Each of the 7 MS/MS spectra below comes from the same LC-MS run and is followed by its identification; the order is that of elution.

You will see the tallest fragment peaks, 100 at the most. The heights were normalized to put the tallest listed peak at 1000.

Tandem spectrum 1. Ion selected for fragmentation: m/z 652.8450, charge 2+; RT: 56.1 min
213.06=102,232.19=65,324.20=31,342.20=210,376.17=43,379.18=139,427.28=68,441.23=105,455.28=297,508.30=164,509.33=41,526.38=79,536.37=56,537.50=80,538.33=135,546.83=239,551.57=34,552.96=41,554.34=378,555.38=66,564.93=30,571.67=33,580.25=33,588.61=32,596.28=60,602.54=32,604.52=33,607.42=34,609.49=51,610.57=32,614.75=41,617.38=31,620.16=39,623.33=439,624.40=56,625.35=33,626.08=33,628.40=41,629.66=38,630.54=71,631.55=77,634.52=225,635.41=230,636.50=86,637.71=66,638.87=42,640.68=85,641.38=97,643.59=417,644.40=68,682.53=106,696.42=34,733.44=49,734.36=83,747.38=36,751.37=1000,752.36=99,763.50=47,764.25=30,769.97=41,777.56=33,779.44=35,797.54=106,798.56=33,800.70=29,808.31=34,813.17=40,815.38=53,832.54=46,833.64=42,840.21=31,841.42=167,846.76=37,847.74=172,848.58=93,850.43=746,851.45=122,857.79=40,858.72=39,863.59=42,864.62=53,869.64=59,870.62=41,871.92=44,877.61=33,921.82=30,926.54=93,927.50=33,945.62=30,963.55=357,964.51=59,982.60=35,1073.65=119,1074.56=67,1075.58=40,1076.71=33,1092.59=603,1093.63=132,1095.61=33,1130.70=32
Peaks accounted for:
y2 +GR: 232.19
y3 +F: 379.18
y4 +E: 508.30
y5 +D: 623.33
y6 +Q: 751.37
y7 +V: 850.43
y8 +L: 963.55
y9 +E: 1092.59
y9^2: 546.83
b2 +IV: 213.06
b3 +E: 342.20
b4 +L: 455.28
b5 +V: 554.34
b6 +Q: 682.53
b7 +D: 797.54
b8 +E: 926.54
b9 +F: 1073.65
b10 +G: 1130.70
y6-H2O: 733.44
y6-NH3: 734.36
y8-H2O: 945.62
b3-H2O: 324.20
b5-H2O: 536.37
b7-H2O: 779.44
a4: 427.28
a5: 526.38
precursor-H2O^2: 643.59
y4+i: 509.33
b5+i: 555.38
y5+i: 624.40
y6+i: 752.36
b7+i: 798.56
y7+i: 851.45
b8+i: 927.50
y8+i: 964.51
y9+i: 1093.63
Proposed peptide: IVELVQDEFGR (prob. 0.99)
Protein match: PD-(D/E)XK nuclease superfamily protein (SAMN02745229_03980, A0A1M6FWF0); Taxon: Butyrivibrio fibrisolvens; Observed mass: 1303.675 Da

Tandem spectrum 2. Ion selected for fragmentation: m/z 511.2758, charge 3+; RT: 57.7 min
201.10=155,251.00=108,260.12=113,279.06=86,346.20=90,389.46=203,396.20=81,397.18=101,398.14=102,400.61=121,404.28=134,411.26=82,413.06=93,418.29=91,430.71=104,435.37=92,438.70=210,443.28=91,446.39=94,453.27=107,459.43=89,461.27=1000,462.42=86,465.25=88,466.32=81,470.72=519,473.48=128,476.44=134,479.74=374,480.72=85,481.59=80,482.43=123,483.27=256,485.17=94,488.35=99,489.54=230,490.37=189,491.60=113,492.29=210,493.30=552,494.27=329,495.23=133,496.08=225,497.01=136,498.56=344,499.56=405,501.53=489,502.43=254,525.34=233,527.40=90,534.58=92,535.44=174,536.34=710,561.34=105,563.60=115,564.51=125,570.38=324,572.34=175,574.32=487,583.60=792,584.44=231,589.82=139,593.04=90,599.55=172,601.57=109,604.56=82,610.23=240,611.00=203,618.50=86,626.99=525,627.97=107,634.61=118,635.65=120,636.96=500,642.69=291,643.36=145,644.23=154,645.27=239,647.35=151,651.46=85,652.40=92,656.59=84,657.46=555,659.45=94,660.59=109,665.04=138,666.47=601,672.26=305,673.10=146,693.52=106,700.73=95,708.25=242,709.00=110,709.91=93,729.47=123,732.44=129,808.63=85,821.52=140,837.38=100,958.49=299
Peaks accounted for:
y4: 404.28
y5 +G: 461.27
y6 +L: 574.32
y7 +A: 645.27
y8 +S: 732.44
y10^2 +GA: 430.71
y14^2: 666.47
b2 +IS: 201.10
b5 +PNL: 525.34
b6 +F: 672.26
b7 +G: 729.47
b10 +ASA: 958.49
b10^2: 479.74
b11^2 +L: 536.34
b14^2 +GEA: 665.04
b15^2 +G: 693.52
b10-H2O^2: 470.72
y5+i: 462.42
b6+i: 673.10
Proposed peptide: ISPNLFGASALGEAGK (prob. 0.99)
Protein match: Methionyl-tRNA synthetase (SAMN02745229_03017, A0A1M6AS48); Taxon: Butyrivibrio fibrisolvens; Observed mass: 1530.806 Da

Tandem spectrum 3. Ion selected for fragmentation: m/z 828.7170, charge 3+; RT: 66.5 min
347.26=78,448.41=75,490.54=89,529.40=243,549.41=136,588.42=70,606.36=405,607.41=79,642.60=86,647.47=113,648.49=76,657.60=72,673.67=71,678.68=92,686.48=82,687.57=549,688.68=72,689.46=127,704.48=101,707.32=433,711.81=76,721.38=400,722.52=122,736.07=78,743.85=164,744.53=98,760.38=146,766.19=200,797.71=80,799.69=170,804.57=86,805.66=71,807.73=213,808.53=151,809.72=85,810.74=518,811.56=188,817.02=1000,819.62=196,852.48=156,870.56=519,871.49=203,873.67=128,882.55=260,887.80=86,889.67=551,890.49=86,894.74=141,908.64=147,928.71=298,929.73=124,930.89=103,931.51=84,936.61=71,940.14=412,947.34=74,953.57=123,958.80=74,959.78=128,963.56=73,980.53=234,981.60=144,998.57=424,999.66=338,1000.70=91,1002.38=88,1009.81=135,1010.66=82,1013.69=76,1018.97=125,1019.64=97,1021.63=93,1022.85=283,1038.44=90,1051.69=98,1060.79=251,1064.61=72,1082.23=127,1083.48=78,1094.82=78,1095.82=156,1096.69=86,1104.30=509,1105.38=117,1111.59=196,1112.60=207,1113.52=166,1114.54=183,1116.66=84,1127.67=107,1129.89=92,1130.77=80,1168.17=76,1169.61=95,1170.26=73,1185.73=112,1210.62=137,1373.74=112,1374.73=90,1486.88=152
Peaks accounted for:
y3 +AEK: 347.26
y4 +T: 448.41
y5 +T: 549.41
y6 +G: 606.36
y7 +T: 707.32
y8 +Y: 870.56
y9 +Q: 998.57
y10 +L: 1111.59
y15^2: 882.55
b6: 721.38
b8 +TM: 953.57
b10 +EQ: 1210.62
b11 +Y: 1373.74
b11^2: 687.57
b12^2 +L: 743.85
b14^2 +QY: 889.67
b15^2 +T: 940.14
b17^2 +GT: 1018.97
b20^2 +TAE: 1169.61
y6-H2O: 588.42
y8-H2O: 852.48
y9-H2O: 980.53
y20-H2O^2: 1168.17
b9-H2O: 1064.61
y6+i: 607.41
b6+i: 722.52
y8+i: 871.49
y9-H2O+i: 981.60
y9+i: 999.66
b11+i: 1374.73
Proposed peptide: MQYQGLTMEQYLQYTGTTAEK (prob. 0.99)
Protein match: Trigger factor (tig, A0A1M6FL79); Taxon: Butyrivibrio fibrisolvens; Observed mass: 2483.129 Da

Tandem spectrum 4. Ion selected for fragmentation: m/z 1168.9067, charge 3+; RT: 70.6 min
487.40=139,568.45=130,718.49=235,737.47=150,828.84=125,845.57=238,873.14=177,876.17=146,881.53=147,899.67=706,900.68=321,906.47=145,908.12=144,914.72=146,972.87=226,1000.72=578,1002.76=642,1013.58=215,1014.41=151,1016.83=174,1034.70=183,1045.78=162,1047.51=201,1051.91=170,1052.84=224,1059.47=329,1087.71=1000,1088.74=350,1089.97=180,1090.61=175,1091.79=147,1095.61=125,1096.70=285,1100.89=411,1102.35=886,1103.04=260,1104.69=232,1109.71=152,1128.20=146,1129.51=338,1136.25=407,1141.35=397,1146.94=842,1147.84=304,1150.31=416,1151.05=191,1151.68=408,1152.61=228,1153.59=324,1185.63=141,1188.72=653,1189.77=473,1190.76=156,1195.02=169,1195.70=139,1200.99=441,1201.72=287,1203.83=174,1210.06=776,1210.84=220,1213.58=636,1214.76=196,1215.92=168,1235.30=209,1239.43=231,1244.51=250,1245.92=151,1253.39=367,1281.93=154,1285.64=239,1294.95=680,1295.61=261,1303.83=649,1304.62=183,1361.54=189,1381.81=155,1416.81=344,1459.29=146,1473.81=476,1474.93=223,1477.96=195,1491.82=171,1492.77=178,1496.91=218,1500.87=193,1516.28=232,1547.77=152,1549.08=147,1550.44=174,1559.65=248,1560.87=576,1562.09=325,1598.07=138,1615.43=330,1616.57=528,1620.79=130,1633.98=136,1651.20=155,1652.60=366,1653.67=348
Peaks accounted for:
y5: 487.40
y9: 899.67
y10 +T: 1000.72
y11 +S: 1087.71
y12 +T: 1188.72
y14 +DI: 1416.81
y15 +G: 1473.81
y15^2: 737.47
y16 +S: 1560.87
y23^2: 1146.94
y30^2: 1547.77
b11: 1213.58
b13 +PA: 1381.81
b19^2: 1016.83
b23^2: 1210.06
b24^2 +S: 1253.39
b25^2 +T: 1303.83
b30^2: 1559.65
y6-H2O: 568.45
y9-H2O: 881.53
b29-H2O^2: 1500.87
b30-H2O^2: 1550.44
a11: 1185.63
y32^3 or b21^2: 1102.35
y9+i: 900.68
y11+i: 1088.74
y12+i: 1189.77
b11+i: 1214.76
y15+i: 1474.93
Proposed peptide: TVPINYHTTGEPADGFMLSGDITSTPDTVVIAGK (prob. 0.99)
Protein match: YbbR domain-containing protein (SAMN02745229_02048, A0A1M5Z917); Taxon: Butyrivibrio fibrisolvens; Observed mass: 3503.698 Da

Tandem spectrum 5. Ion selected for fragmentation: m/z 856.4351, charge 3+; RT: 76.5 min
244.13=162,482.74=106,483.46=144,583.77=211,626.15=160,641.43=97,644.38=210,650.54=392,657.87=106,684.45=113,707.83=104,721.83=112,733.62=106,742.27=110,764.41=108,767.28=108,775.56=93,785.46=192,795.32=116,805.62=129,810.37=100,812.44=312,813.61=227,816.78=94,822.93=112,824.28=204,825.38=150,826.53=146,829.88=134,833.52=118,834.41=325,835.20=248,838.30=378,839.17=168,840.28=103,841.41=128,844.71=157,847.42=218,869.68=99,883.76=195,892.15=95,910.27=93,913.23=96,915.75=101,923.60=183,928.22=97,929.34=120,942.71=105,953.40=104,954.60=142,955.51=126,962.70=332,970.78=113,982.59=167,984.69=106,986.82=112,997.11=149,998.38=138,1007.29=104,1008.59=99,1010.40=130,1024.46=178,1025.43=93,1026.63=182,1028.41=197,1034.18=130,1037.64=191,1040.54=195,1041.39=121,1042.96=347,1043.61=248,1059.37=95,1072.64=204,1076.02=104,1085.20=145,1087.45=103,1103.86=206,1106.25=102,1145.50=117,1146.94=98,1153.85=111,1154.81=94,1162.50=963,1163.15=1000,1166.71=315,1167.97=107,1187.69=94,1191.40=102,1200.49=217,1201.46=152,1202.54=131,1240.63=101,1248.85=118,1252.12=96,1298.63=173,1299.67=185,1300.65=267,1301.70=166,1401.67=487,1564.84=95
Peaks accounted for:
y2 +PK: 244.13
y5 +PAA: 483.46
y8 +EEA: 812.44
y12: 1166.71
y19^2: 962.70
b7: 644.38
b11: 1072.64
b12 +D: 1187.69
b13 +L: 1300.65
b13^2: 650.54
b14 +T: 1401.67
b21^2: 1042.96
b24^2 +PAA: 1162.50
b17-H2O^2: 834.41
b21-H2O^2: 1034.18
y17^2 or b18-H2O^2: 869.68
b13+i: 1301.70
Proposed peptide: GAMSALLGEEIDLTPVSAEEAPAAPK (prob. 0.99)
Protein match: DhaL domain-containing protein (SAMN02745229_02239, A0A1M5ZGR2); Taxon: Butyrivibrio fibrisolvens; Observed mass: 2566.283 Da

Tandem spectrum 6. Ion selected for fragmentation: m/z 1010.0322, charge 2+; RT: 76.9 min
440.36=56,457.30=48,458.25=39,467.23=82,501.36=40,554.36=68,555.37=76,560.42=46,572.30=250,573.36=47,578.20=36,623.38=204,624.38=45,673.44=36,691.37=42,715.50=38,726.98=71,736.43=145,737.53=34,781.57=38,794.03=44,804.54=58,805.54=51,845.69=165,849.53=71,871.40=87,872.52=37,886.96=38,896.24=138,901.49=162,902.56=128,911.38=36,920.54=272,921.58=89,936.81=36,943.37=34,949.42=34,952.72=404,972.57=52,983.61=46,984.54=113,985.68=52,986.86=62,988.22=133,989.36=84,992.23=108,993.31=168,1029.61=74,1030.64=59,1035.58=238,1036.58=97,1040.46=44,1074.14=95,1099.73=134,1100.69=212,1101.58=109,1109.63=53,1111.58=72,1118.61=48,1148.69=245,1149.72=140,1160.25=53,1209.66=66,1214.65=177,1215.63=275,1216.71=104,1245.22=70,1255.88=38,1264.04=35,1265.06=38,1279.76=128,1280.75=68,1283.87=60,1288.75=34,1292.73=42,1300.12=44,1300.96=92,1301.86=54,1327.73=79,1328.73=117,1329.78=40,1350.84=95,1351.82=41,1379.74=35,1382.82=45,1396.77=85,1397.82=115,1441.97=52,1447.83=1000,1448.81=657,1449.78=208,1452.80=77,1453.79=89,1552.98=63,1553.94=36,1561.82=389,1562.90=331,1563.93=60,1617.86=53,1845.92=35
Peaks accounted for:
y3 +YER: 467.23
y5 +GV: 623.38
y6 +I: 736.43
y7 +L: 849.53
y8 +A: 920.54
y9 +D: 1035.58
y10 +L: 1148.69
y11 +M: 1279.76
y12 +A: 1350.84
y13 +P: 1447.83
y14 +N: 1561.82
y14^2: 781.57
y15^2 +K: 845.69
y16^2 +T: 896.24
y17^2 +L: 952.72
b4: 458.25
b5 +N: 572.30
b8 +PAM: 871.40
b9 +L: 984.54
b10 +D: 1099.73
b13 +ALI: 1396.77
b14 +G: 1453.79
b15 +V: 1552.98
b4-H2O: 440.36
b5-H2O: 554.36
b5-NH3: 555.37
b13-NH3: 1379.74
b5+i: 573.36
y5+i: 624.38
y6+i: 737.53
b8+i: 872.52
y8+i: 921.58
b9+i: 985.68
y9+i: 1036.58
y10+i: 1149.72
y11+i: 1280.75
y12+i: 1351.82
y13+i: 1448.81
b15+i: 1553.94
y14+i: 1562.90
Proposed peptide: DLTKNPAMLDALIGVYER (prob. 0.99)
Protein match: Glucose-6-phosphate isomerase (pgi, A0A1M5WR47); Taxon: Butyrivibrio fibrisolvens; Observed mass: 2018.050 Da

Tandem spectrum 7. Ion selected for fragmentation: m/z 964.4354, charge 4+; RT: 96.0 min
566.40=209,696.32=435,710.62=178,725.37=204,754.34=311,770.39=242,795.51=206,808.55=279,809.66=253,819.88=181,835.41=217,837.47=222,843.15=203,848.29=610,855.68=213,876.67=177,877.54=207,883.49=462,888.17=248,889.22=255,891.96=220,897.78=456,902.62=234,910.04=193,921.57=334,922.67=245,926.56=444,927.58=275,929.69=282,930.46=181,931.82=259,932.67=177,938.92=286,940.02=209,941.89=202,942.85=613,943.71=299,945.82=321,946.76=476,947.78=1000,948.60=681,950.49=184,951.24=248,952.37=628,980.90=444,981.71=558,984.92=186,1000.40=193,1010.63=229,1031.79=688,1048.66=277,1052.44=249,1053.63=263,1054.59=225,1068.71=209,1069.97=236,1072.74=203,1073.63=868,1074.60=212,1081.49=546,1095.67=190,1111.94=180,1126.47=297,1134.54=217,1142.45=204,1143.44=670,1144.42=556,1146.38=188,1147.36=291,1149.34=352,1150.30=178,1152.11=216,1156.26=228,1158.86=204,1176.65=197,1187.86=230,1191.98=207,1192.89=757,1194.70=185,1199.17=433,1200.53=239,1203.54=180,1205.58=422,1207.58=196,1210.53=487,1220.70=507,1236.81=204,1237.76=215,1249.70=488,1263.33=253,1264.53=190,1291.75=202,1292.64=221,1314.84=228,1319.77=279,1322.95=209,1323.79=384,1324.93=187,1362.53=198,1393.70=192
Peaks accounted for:
y6: 696.32
y9 +DQI: 1052.44
y17^2: 980.90
y18^2 +T: 1031.79
b8: 883.49
b10 +LV: 1095.67
b15^2: 848.29
b16^2 +V: 897.78
b22^2: 1205.58
b23^2 +D: 1263.33
Proposed peptide: TALESHEDLVDLLEEVTGTDLEDMFDQITDSMDK (prob. 0.90)
Protein match: Uncharacterized protein (SAMN02745229_04003, A0A1M6G0C2); Taxon: Butyrivibrio fibrisolvens; Observed mass: 3853.712 Da

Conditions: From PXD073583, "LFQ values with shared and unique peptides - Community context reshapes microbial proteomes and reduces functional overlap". Sample details: medium: YCFA medium. The digest was prepared with trypsin. Dissociation method: CID. Low-resolution MS/MS; allow 0.5 m/z on fragment masses.